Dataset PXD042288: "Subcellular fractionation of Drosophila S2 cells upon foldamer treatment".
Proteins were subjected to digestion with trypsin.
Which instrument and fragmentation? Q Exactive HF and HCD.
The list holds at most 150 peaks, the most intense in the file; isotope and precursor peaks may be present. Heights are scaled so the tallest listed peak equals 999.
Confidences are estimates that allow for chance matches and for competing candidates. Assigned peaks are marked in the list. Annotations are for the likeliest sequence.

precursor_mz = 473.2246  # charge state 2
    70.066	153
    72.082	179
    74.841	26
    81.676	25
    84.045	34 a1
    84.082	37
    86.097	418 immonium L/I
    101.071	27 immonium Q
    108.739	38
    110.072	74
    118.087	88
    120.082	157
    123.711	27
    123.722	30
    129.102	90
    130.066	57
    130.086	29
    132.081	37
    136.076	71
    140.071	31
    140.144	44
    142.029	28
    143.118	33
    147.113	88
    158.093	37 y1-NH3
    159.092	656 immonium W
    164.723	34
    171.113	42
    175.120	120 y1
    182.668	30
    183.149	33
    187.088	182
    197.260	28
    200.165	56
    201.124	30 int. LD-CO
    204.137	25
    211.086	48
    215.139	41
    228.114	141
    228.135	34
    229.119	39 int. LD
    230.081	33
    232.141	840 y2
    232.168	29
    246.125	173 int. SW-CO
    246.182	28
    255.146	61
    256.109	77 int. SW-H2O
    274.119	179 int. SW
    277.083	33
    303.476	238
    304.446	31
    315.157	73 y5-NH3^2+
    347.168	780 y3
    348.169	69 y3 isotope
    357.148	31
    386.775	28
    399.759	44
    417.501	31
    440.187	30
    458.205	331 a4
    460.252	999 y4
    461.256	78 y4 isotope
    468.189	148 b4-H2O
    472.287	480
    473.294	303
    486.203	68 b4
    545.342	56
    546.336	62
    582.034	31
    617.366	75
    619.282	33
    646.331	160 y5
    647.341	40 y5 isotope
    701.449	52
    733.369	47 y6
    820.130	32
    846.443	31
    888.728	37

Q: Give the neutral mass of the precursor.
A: Mass (neutral) 944.435 Da, computed as (m/z − 1.00728) × 2.

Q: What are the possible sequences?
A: [Gln->pyro-Glu]-QTSWLDGR
Assignment confidence: near certain
Other possibilities: none close

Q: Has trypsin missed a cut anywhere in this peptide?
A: The peptide contains none.

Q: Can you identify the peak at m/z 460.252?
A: At m/z 460.252 the ion is y4, which denotes the last 4 residues (LDGR), charge 1+.

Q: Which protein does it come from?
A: Peptidyl-prolyl cis-trans isomerase (Dmel\CG2852, Q9W227), residues 143 to 150; it is shared, with other genes numbering 1.

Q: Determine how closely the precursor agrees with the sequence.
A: The theoretical m/z is 473.2249, which gives an error of -0.6 ppm.